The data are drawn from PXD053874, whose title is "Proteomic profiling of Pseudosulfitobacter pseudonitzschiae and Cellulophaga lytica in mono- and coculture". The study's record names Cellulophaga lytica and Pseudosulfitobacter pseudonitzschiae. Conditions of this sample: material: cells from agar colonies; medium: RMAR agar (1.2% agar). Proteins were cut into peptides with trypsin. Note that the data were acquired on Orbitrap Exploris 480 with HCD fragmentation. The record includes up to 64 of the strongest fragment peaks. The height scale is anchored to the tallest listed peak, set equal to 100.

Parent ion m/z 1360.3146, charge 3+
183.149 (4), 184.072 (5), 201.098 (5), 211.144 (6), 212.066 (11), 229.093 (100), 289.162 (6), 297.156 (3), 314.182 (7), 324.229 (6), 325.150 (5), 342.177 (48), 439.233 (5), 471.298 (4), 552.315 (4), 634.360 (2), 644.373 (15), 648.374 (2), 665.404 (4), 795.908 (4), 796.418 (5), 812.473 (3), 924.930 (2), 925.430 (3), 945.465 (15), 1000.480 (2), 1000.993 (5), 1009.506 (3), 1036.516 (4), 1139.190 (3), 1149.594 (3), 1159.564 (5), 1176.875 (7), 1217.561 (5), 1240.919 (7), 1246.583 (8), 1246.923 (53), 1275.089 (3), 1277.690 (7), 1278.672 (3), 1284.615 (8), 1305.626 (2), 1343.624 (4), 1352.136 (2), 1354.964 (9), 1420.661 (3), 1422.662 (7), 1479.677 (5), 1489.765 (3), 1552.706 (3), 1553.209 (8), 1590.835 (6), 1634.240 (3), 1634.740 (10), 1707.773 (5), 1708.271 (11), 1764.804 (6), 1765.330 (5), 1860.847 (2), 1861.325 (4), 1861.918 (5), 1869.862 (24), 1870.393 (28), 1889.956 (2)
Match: NNIPIIFYFNGTHDDYHQPSDTPDKINYDLLENR
Estimated confidence: near certain, 99%
PTMs: none
Molecular formula: C183H264N48O59
Mass error: +2.1 ppm
Explained intensity: 61%
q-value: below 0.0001
Protein match: Peptidase M28 (Celly_3141, F0RE03)
Protein's organism: Cellulophaga lytica
Observed mass: 4077.922 Da
Ion assignments:
183.149 4 internal-IP-CO
184.072 5 ?
201.098 5 a2
211.144 6 internal-IP
212.066 11 b2-NH3
229.093 100 b2
289.162 6 y2
297.156 3 ?
314.182 7 a3
324.229 6 internal-IPI
325.150 5 b3-NH3
342.177 48 b3
439.233 5 b4
471.298 4 internal-PIIF
552.315 4 b5
634.360 2 internal-PIIFY
644.373 15 y5
648.374 2 b6-NH3
665.404 4 b6
795.908 4 y13++
796.418 5 ?
812.473 3 b7
924.930 2 ?
925.430 3 ?
945.465 15 y16++
1000.480 2 y17-H2O++
1000.993 5 y17-NH3++
1009.506 3 y17++
1036.516 4 y8
1139.190 3 ?
1149.594 3 y9
1159.564 5 y19++
1176.875 7 ?
1217.561 5 ?
1240.919 7 ?
1246.583 8 ?
1246.923 53 ?
1275.089 3 ?
1277.690 7 y10
1278.672 3 ?
1284.615 8 ?
1305.626 2 ?
1343.624 4 ?
1352.136 2 ?
1354.964 9 ?
1420.661 3 ?
1422.662 7 ?
1479.677 5 ?
1489.765 3 y12
1552.706 3 y26++
1553.209 8 y26++ iso1
1590.835 6 y13
1634.240 3 y27++
1634.740 10 y27++ iso1
1707.773 5 y28++
1708.271 11 y28++ iso1
1764.804 6 ?
1765.330 5 ?
1860.847 2 y31-NH3++
1861.325 4 ?
1861.918 5 ?
1869.862 24 ?
1870.393 28 ?
1889.956 2 y16